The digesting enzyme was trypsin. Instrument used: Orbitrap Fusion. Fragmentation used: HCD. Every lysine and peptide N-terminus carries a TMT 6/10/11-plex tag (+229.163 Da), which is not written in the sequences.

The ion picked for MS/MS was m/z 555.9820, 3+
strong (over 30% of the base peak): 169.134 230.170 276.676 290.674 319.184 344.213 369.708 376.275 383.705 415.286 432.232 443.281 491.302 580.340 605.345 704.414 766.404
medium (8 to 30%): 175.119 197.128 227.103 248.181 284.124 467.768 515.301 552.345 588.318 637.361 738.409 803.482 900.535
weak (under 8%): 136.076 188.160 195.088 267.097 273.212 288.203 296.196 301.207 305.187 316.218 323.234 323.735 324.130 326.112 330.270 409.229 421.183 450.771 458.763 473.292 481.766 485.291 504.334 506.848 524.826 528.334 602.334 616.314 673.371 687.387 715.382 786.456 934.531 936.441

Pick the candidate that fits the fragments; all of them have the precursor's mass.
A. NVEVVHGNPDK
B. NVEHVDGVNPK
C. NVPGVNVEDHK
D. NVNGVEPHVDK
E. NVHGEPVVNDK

(E)

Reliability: 0.99
Labelled peaks: internal-PV-CO = 169.13, internal-HG = 195.09, internal-PV = 197.13, internal-EP = 227.10, tag ion = 230.17, internal-GEP = 284.12, b3²⁺ = 290.67, internal-PVV = 296.20, a1 = 316.22, b4²⁺ = 319.18, internal-HGE = 324.13, b1 = 344.21, y1 = 376.28, b5²⁺ = 383.71, a2 = 415.29, internal-HGEP = 421.18, b6²⁺ = 432.23, b2 = 443.28, y6²⁺ = 450.77, y2-H2O = 473.29, b7²⁺ = 481.77, y2 = 491.30, a3 = 552.35, b3 = 580.34, b9²⁺ = 588.32, y3 = 605.35, b4 = 637.36, y4-NH3 = 687.39, y4 = 704.41, a5 = 738.41, b5 = 766.40, y5-NH3 = 786.46, y5 = 803.48, y6 = 900.54